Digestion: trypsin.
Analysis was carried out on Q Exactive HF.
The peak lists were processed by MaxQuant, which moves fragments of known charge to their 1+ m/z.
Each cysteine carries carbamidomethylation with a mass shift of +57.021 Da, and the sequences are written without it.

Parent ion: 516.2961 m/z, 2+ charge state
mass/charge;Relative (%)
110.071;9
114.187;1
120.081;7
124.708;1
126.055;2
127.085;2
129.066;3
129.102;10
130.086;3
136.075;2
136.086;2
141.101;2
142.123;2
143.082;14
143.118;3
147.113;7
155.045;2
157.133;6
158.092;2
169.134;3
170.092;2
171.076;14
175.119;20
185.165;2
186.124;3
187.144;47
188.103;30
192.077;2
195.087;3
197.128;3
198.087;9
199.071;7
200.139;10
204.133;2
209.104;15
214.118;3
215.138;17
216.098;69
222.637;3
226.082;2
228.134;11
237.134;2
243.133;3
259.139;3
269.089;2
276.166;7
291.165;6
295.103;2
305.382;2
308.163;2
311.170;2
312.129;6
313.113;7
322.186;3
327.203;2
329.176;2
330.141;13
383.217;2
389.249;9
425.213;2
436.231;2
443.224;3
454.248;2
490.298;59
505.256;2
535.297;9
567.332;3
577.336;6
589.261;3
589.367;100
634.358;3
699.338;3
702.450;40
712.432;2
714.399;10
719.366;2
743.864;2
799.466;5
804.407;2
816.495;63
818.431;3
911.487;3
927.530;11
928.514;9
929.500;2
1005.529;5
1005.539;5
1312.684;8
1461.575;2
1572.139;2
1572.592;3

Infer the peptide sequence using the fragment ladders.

From precursor m/z 516.2961 and charge 2+, the neutral mass comes to 1030.578 Da.

y-ion series, C-terminus onward, starting at 19.018 (water plus a proton):
y1 175.119: +156.101 = R
y2 276.166: +101.047 = T
y3 389.249: +113.083 = L/I
y4 490.298: +101.049 = T
y5 589.367: +99.069 = V
y6 702.450: +113.083 = L/I
y7 816.495: +114.045 = N
Beyond the last y ion, up to the whole peptide (MH+): 215.09 = perhaps N + T, or Q + S (order unknown)

The b series is read from the N-terminus and starts from a proton (1.007):
b2 216.098: +215.091 = perhaps N + T, or Q + S (order unknown)
b3 330.141: +114.043 = N
b4 443.224: +113.083 = L/I

Partial sequence: (215.091 Da)NLVTLTR. Read L as L or I.

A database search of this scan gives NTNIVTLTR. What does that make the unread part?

215.091 = NT (calculated 215.091)
The peptide's calculated mass is 1030.577 Da.

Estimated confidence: 0.99
What each peak is:
m/z 158.09: y1-NH3
m/z 175.12: y1
m/z 187.14: int(TL-CO)
m/z 188.10: a2
m/z 197.13: int(TL-H2O)
m/z 198.09: b2-H2O
m/z 199.07: b2-NH3
m/z 200.14: int(NI-CO)
m/z 215.14: int(TL)
m/z 216.10: b2
m/z 228.13: int(NI)
m/z 259.14: y2-NH3
m/z 276.17: y2
m/z 312.13: b3-H2O
m/z 313.11: b3-NH3
m/z 327.20: int(NIV)
m/z 330.14: b3
m/z 389.25: y3
m/z 425.21: b4-H2O
m/z 443.22: b4
m/z 490.30: y4
m/z 589.37: y5
m/z 702.45: y6
m/z 799.47: y7-NH3
m/z 816.50: y7